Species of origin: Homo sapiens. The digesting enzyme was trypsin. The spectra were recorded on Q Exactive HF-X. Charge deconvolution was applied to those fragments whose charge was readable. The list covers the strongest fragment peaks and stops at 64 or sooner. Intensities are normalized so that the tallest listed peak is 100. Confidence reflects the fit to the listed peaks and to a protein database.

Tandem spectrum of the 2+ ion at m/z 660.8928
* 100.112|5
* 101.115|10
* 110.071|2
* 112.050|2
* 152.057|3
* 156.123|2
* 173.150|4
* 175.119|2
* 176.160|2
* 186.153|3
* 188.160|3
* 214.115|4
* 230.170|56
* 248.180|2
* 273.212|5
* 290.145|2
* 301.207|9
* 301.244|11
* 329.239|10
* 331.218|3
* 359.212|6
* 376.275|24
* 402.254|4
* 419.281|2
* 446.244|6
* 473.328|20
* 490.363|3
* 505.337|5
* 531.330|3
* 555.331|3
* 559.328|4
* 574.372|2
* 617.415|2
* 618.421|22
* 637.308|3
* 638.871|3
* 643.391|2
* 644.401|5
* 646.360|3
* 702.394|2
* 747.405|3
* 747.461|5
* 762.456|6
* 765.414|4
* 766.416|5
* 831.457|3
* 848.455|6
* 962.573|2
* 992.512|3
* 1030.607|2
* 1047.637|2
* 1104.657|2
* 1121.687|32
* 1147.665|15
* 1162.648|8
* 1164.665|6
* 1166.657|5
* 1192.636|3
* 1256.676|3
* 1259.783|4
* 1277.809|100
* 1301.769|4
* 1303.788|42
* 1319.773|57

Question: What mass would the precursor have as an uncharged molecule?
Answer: 1319.771 Da, obtained as 2 × (m/z − 1.00728).

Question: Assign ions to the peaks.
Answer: 376.275 y1 +K[TMT6plex] | 473.328 y2 +P | 574.372 y3 +T | 762.456 y5 +ST | 962.573 y7 +SI | 359.212 b1 +[TMT6plex]-E | 446.244 b2 +S | 559.328 b3 +I | 646.360 b4 +S | 747.405 b5 +T | 848.455 b6 +T | 331.218 a1 | 531.330 a3 | 230.170 intact tag

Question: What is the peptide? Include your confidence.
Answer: [TMT6plex]-ESISTTPK[TMT6plex]
Confidence in the match: 99%
Not ruled out: none

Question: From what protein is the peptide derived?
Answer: Probable ATP-dependent RNA helicase DDX52 (DDX52, Q9Y2R4), residues 564 to 571.